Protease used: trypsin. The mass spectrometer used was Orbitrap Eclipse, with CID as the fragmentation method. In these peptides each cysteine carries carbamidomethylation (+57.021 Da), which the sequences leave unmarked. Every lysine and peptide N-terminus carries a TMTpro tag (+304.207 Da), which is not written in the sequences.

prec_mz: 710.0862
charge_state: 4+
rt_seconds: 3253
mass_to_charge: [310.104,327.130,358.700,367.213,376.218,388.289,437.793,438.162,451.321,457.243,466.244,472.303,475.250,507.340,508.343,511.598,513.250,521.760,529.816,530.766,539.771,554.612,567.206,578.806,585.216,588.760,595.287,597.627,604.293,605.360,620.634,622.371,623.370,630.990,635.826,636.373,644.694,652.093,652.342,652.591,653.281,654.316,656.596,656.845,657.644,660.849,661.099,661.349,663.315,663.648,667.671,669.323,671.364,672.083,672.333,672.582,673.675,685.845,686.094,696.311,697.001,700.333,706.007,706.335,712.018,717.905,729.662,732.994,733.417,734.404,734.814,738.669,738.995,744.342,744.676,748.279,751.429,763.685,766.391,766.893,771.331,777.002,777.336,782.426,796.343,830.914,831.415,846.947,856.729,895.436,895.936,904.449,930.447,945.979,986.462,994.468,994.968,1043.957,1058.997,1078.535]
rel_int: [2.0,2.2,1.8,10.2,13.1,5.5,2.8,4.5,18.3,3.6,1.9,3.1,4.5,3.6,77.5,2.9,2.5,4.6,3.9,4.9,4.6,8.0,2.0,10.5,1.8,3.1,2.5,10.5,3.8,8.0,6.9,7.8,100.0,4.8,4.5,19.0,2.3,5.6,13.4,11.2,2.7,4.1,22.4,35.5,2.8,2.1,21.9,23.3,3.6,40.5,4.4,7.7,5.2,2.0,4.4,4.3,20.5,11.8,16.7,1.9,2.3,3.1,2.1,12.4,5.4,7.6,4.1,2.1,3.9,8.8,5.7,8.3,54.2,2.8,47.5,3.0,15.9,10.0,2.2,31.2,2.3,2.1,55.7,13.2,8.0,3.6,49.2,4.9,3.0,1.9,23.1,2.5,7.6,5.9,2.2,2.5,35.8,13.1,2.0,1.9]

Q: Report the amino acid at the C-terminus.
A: Lysine (K).

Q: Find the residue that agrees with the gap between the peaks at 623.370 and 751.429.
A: The residue matching the gap of 128.059 is glutamine (Q), residue mass 128.059.

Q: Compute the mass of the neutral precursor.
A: Applying (m/z − 1.00728) × 4 yields 2836.316 Da.

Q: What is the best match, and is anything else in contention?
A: KHS(ph)DNVYEES(ph)EQDGK, almost certain

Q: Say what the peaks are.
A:
mz,ion
451.321,y1 +K
508.343,y2 +G
623.370,y3 +D
751.429,y4 +Q
376.218,y4++
588.760,y7++ +ES(ph)E
653.281,y8++ +E
734.814,y9++ +Y
437.793,b2++ +KH
578.806,b4++ +S(ph)D
635.826,b5++ +N
457.243,b6+++ +V
766.893,b7++ +Y
511.598,b7+++
831.415,b8++ +E
554.612,b8+++
895.936,b9++ +E
597.627,b9+++
1043.957,b11++ +S(ph)E
696.311,b11+++
738.995,b12+++ +Q
777.336,b13+++ +D
796.343,b14+++ +G
605.360,y3-H2O
733.417,y4-H2O
734.404,y4-NH3
367.213,y4-H2O++
475.250,y6-H3PO4++
1078.535,y7-H3PO4
539.771,y7-H3PO4++
604.293,y8-H3PO4++
472.303,b3-H3PO4++
529.816,b4-H3PO4++
636.373,b6-H3PO4++
717.905,b7-H3PO4++
782.426,b8-H3PO4++
846.947,b9-H3PO4++
930.447,b10-H3PO4++
994.968,b11-H3PO4++
1058.997,b12-H3PO4++

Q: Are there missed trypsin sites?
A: No cut occurred after K1, so the count is 1.

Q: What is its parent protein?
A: Uncharacterized protein (PF3D7_0212500, O96205), residues 43 to 57.

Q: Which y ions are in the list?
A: y1, y2, y3, y4, y7, y8 and y9.

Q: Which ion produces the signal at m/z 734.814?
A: The identity of the m/z 734.814 peak is y9++: the last 9 residues (YEESEQDGK), charge 2+.